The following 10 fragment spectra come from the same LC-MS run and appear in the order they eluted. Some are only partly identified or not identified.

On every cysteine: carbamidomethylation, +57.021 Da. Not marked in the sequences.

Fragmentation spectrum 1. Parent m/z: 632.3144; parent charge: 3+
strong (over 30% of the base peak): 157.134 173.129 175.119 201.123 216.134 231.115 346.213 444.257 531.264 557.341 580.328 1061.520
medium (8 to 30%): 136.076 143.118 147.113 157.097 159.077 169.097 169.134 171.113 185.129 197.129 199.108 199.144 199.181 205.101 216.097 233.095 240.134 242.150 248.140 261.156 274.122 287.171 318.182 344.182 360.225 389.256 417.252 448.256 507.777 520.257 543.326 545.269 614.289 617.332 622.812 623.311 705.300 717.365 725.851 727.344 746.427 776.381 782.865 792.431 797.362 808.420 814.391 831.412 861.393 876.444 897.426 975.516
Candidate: AISATPAALQNEGDVDHGK selected as M+1 - tentative, 45%; or another sequence or form - tentative, 55%
Measured neutral mass: 1893.921 Da (M+1 peak)
Annotated peaks:
y1	147.113
a2	157.134
b2	185.129
y14++	725.851
y7	727.344
y15++	776.381

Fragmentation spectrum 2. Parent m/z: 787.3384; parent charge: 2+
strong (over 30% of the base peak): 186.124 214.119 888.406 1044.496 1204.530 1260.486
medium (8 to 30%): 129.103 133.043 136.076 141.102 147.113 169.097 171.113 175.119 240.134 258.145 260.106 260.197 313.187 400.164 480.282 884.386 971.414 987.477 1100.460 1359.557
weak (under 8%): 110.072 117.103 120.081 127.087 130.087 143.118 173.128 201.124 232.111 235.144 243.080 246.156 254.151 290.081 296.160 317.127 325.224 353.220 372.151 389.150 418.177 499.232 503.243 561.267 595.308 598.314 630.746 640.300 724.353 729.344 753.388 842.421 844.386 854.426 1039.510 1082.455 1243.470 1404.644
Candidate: NVVCESCEDGYLK selected as M+1 - firm, 99%
Mods: only the fixed ones
Chemical formula: C64H101N17O25S2
Matched intensity: 59%
Protein match: High cysteine membrane protein Group 3 (GL50803_0027717, A8BGA3)
Measured neutral mass: 1572.662 Da (M+1 peak)
Order taken from the database: N1-V2, G10-Y11
Annotated peaks:
y1-H2O	129.103
y1-NH3	130.087
imm C(cam)	133.043
imm Y	136.076
y1	147.113
a2	186.124
b2	214.119
internal VC-CO	232.111
internal VC	260.106
y2	260.197
internal CE	290.081
b3-NH3	296.160
b3	313.187
internal VCE	389.150
y4	480.282
y5	595.308
y10++	630.746
y6	724.353
y7	884.386
y8	971.414
y9-H2O	1082.455
y9	1100.460
y10-NH3	1243.470
y10	1260.486
y11	1359.557

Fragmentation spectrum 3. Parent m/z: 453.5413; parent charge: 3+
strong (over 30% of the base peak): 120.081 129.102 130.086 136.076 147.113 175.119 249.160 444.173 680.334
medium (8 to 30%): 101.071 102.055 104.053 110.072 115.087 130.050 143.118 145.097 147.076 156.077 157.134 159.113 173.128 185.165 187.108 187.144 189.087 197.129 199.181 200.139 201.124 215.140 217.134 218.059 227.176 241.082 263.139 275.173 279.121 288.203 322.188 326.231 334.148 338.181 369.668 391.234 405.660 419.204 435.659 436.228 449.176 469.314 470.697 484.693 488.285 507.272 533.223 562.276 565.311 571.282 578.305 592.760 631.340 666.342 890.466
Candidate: no peptide assigned
Measured neutral mass: 1357.602 Da

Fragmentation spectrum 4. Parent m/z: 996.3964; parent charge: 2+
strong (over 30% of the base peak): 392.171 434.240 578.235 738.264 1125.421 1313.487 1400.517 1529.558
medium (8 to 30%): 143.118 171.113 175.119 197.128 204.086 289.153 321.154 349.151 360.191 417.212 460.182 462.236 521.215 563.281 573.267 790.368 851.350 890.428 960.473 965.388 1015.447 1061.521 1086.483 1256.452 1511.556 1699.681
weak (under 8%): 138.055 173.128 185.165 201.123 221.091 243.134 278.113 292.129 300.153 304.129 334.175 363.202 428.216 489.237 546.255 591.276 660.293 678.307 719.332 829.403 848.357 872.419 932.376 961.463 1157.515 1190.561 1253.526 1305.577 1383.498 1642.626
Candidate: AGYGLESGMCNLCGEGCR selected as M+1 - firm, 99%
Mods: only the fixed ones
Chemical formula: C77H123N25O29S4
Matched intensity: 77%
Protein match: High cysteine protein (GL50803_009276, A8BAI1)
Measured neutral mass: 1990.778 Da (M+1 peak)
Order taken from the database: A1-Y3, G16-C17
Annotated peaks:
internal GL-CO	143.118
internal GL	171.113
y1	175.119
internal GY	221.091
internal LE	243.134
internal GYG	278.113
b3	292.129
internal GLE	300.153
a4	321.154
internal YGL	334.175
b4	349.151
y3	392.171
a5	434.240
internal LCGE	460.182
b5	462.236
y4	521.215
a6	563.281
b6-H2O	573.267
y5	578.235
b6	591.276
b7-H2O	660.293
b7	678.307
y6	738.264
b9-H2O	848.357
y7	851.350
y8	965.388
y9	1125.421
b12	1253.526
y10	1256.452
y11	1313.487
y12-NH3	1383.498
y12	1400.517
y13-H2O	1511.556
y13	1529.558
y14	1642.626

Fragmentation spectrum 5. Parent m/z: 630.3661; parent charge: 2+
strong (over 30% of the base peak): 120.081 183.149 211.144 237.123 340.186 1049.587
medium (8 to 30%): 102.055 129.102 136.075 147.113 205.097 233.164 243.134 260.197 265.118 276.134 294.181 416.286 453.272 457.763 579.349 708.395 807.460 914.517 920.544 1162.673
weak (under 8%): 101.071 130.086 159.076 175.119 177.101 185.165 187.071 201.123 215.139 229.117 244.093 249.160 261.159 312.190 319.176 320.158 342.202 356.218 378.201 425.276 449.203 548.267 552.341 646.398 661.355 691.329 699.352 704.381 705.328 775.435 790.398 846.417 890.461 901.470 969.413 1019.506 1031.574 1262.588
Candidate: PLEIVEYGVIK - firm, 99%
Mods: none
Chemical formula: C60H98N12O17
Matched intensity: 59%
Measured neutral mass: 1258.718 Da
Order taken from the database: none
Annotated peaks:
imm E	102.055
y1-H2O	129.102
y1-NH3	130.086
imm Y	136.075
y1	147.113
a2	183.149
internal VE-CO	201.123
b2	211.144
internal LE-CO	215.139
internal VE	229.117
internal LE	243.134
y2	260.197
a3	312.190
internal YGV	320.158
b3	340.186
internal EIV	342.202
internal LEI	356.218
y4	416.286
a4	425.276
internal VEYG	449.203
b4	453.272
b5	552.341
y5	579.349
y6	708.395
y7	807.460
b8	901.470
y8	920.544
y9-H2O	1031.574
y9	1049.587
y10	1162.673

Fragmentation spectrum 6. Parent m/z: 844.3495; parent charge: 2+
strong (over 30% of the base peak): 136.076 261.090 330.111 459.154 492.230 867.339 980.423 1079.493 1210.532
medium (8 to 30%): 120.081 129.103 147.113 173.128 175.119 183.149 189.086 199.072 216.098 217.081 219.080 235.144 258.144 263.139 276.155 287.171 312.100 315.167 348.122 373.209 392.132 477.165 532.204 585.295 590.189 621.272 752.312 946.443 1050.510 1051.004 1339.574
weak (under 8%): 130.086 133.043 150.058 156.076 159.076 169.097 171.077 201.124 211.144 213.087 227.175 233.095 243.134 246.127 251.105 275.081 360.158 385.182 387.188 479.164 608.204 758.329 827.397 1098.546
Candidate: ESMEMVLDMESEEK selected as M+1 - firm, 99%
Mods: none
Chemical formula: C67H111N15O29S3
Matched intensity: 64%
Protein match: AAA family ATPase (GL50803_0016867, A8BUY7)
Measured neutral mass: 1686.684 Da (M+1 peak)
Order taken from the database: E1-S2, S11-E12
Annotated peaks:
y1-H2O	129.103
y1-NH3	130.086
y1	147.113
a2	189.086
b2-H2O	199.072
b2	217.081
internal SM	219.080
internal ME-CO	233.095
y2-H2O	258.144
internal ME	261.090
y2	276.155
b3-H2O	330.111
b3	348.122
internal EMV	360.158
y3-H2O	387.188
internal MEM	392.132
b4-H2O	459.154
b4	477.165
internal SMEM	479.164
y4	492.230
b5-H2O	590.189
b5	608.204
y5	621.272
y6	752.312
y7	867.339
y8	980.423
y9	1079.493
y10	1210.532
y11	1339.574

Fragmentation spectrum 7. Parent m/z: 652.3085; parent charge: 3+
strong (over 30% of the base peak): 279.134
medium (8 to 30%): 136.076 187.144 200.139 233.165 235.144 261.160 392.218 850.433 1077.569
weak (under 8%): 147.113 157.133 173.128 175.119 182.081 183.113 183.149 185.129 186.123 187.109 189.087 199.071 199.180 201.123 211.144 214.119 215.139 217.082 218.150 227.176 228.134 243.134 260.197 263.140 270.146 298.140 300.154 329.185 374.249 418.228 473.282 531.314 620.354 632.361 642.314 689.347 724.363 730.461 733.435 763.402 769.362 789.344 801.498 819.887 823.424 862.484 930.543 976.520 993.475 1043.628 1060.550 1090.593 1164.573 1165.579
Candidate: DTVTCGGVFGHVFSSLDR selected as M+1 - good, 90%
Mods: only the fixed ones
Chemical formula: C84H128N24O28S
Matched intensity: 10%
Protein match: Uncharacterized protein (GL50803_00114210, A8BQI2)
Measured neutral mass: 1953.904 Da (M+1 peak)
Order taken from the database: D1-T2, G6-V8, F9-H11, F13-D17
Annotated peaks:
y1	175.119
a2	189.087
b2-H2O	199.071
b2	217.082
b3-H2O	298.140
y13++	689.347
y6	724.363
y14++	769.362
y15++	819.887
y7	823.424
y10	1164.573
y10 isotope	1165.579

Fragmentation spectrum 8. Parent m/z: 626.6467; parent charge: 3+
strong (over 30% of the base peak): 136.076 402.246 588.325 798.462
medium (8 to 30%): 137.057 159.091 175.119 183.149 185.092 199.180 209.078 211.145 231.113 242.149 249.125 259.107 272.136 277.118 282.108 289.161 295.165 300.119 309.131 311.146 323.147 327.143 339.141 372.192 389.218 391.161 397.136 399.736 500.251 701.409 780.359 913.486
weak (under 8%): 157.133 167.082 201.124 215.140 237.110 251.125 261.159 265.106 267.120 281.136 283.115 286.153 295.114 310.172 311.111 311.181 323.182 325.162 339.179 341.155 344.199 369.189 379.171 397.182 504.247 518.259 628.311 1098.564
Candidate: EFLQFDPSDPLWINR selected as M+1 - firm, 99%
Mods: none
Chemical formula: C88H125N21O25
Matched intensity: 66%
Protein match: Transketolase (GL50803_009704, A8BVD3)
Measured neutral mass: 1876.918 Da (M+1 peak)
Order taken from the database: E1-F2, L3-Q4, F5-D6, P7-S8
Annotated peaks:
imm W	159.091
internal PS-H2O	167.082
y1	175.119
internal PL-CO	183.149
internal PS	185.092
internal PL	211.145
internal LQ	242.149
a2	249.125
b2-H2O	259.107
internal FL	261.159
y2-NH3	272.136
b2	277.118
internal DPS-H2O	282.108
y4-NH3++	286.153
y2	289.161
internal DPS	300.119
b3-H2O	372.192
internal FLQ	389.218
internal QFD	391.161
y6++	399.736
y3	402.246
b4-H2O	500.251
internal LQFD	504.247
b4	518.259
y4	588.325
y5	701.409
b6	780.359
y6	798.462
y7	913.486

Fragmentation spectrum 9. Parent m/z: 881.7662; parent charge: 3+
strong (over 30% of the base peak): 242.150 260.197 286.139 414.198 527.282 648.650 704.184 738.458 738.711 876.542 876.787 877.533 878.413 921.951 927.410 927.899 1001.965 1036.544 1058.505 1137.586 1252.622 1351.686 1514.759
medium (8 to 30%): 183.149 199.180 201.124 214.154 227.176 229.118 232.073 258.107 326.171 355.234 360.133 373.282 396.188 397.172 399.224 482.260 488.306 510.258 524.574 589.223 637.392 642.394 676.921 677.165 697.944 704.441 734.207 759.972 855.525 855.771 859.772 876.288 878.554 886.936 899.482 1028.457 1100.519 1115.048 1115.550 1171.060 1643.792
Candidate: GDIQLLCAQEYVDTHTFYDILK selected as M+1 - firm, 99%
Mods: only the fixed ones
Chemical formula: C119H180N28O38S
Matched intensity: 54%
Protein match: Leucine-rich repeat protein 1 virus receptor protein (GL50803_005795, A8BGG4)
Measured neutral mass: 2642.277 Da (M+1 peak)
Order taken from the database: G1-I3, A8-Q9, T16-Y18, L21-K22
Annotated peaks:
internal LL-CO	199.180
internal DI-CO	201.124
internal IQ-CO	214.154
internal LL	227.176
internal DI	229.118
internal CA	232.073
internal IQ	242.150
internal QE	258.107
y2	260.197
b3	286.139
internal IQL	355.234
internal CAQ	360.133
y3	373.282
b4-H2O	396.188
b4-NH3	397.172
b4	414.198
y4	488.306
b5-NH3	510.258
b5	527.282
y7	899.482
y15++	921.951
y16++	1001.965
y8	1036.544
y17++	1058.505
y18++	1115.048
y18++ isotope	1115.550
y9	1137.586
y10	1252.622
y11	1351.686
y12	1514.759
y13	1643.792

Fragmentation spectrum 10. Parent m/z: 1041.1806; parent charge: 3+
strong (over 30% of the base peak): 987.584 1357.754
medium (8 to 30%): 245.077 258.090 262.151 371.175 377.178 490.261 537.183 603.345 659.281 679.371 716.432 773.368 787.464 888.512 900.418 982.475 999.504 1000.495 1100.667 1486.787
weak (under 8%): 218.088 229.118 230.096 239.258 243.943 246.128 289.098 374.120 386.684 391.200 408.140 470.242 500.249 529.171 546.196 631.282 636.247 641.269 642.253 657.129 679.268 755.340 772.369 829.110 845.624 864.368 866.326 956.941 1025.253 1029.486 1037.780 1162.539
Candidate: QCQEILQVYEDEVEPCIVTALILDSR selected as M+1 - firm, 99%
Mods: only the fixed ones
Chemical formula: C134H218N34O47S2
Matched intensity: 87%
Protein match: Ankyrin repeat protein 1 (GL50803_00115478, A8BR64)
Measured neutral mass: 3120.520 Da (M+1 peak)
Order taken from the database: Q1-C2, Q3-E4, E10-V13, P15-C16, S25-R26
Annotated peaks:
internal EV	229.118
internal PC-CO	230.096
internal ED	245.077
internal PC	258.090
y2	262.151
b2	289.098
internal PCI	371.175
internal EDE	374.120
y3	377.178
internal YED	408.140
internal PCIV	470.242
y4	490.261
b4-NH3	529.171
internal YEDE	537.183
b4	546.196
y5	603.345
a5	631.282
b5-H2O	641.269
b5-NH3	642.253
b5	659.281
y12++	679.371
y6	716.432
b6-NH3	755.340
b6	772.369
b6 isotope	773.368
y7	787.464
y8	888.512
b7	900.418
b8-NH3	982.475
y9	987.584
b8	999.504
y10	1100.667
b9	1162.539
y12	1357.754
y13	1486.787

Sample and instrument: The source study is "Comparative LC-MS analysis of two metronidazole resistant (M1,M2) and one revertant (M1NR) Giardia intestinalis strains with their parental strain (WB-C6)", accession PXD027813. Source organism: Giardia lamblia ATCC 50803. Proteomic comparison of two UV-mutagenesis-derived, in vitro selected metronidazole-resistant Giardia intestinalis lines (M1, M2) and a spontaneous sensitive revertant (M1NR) with their parental line WB-C6, to find changes underlying metronidazole resistance. Four replicates per line were grown without metronidazole; M1 was also grown with 20 µM metronidazole. The sample: material: trophozoite cells; medium: TYI-S-33; strain: WB-C6; genotype: parental, metronidazole sensitive. Proteolysis was carried out with trypsin. Acquisition details: instrument Q Exactive Plus, fragmentation HCD.